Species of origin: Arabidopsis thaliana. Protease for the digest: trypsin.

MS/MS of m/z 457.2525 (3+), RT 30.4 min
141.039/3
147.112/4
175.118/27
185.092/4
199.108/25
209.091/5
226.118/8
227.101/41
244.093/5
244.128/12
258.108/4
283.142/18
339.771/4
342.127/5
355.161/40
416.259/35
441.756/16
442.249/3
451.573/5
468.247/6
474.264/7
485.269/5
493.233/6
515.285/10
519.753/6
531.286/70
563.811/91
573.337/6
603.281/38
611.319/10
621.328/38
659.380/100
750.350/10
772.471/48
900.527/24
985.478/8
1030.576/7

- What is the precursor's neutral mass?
  1368.736 Da, calculated as (m/z − 1.00728) × 3.

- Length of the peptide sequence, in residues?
  Residues: 11.

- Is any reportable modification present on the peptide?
  The answer is no.

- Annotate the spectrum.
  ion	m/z
y1 +R	175.118
y3 +QI	416.259
y4 +D	531.286
y5 +K	659.380
y6 +I	772.471
y7 +Q	900.527
y8^2+ +E	515.285
y9^2+ +P	563.811
y10^2+ +D	621.328
b2 +KD	244.128
y7-H2O^2+	441.756
y7-NH3^2+	442.249
b2-H2O	226.118
b2-NH3	227.101
precursor-NH3^3+	451.573
internal-DQ	244.093
internal-EQ	258.108
internal-DPE	342.127
internal-PEQ	355.161
internal-QIKD	485.269

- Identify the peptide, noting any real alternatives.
  KDPEQIKDQIR, secure, 99%

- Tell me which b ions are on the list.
  b2.

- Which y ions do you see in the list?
  y1, y3, y4, y5, y6, y7, y8, y9 and y10.

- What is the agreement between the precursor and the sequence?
  Calculated m/z 457.2527 implies an error of -0.3 ppm.